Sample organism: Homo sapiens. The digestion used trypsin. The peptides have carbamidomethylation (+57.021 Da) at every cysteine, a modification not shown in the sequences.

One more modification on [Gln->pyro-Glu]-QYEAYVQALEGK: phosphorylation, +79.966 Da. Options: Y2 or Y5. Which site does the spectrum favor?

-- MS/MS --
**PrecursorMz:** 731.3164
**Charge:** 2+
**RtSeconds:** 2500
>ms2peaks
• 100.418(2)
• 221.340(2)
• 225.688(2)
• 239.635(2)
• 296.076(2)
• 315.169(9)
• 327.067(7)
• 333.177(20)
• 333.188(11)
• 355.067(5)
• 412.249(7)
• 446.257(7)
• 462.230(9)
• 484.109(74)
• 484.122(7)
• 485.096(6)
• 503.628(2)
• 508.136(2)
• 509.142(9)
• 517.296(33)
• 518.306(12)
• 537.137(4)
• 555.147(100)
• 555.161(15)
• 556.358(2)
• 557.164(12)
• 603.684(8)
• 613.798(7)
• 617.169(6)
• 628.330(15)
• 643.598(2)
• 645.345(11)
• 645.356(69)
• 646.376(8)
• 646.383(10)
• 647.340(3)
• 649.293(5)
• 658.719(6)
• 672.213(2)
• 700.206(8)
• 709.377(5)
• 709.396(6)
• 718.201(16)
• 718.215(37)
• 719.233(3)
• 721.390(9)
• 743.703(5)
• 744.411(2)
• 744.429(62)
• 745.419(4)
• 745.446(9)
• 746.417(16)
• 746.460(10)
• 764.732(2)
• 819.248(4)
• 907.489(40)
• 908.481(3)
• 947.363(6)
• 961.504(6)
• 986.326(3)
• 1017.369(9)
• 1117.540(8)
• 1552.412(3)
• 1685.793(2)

The site that agrees with b(3) at 484.109, b(4) at 555.147 and y(8) at 907.489 is Y2 and not Y5. Position of the modification: Y2. Written out: [Gln->pyro-Glu]-QY[Phospho]EAYVQALEGK.

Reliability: confident, 99%
Assignments: 315.17 -> y(3)-H2O | 333.18 -> y(3) | 355.07 -> b(2) | 446.26 -> y(4) | 484.11 -> b(3) | 517.30 -> y(5) | 537.14 -> b(4)-H2O | 555.15 -> b(4) | 628.33 -> y(6)-NH3 | 645.36 -> y(6) | 700.21 -> b(5)-H2O | 718.22 -> b(5) | 744.43 -> y(7) | 907.49 -> y(8) | 961.50 -> y(9)-NH3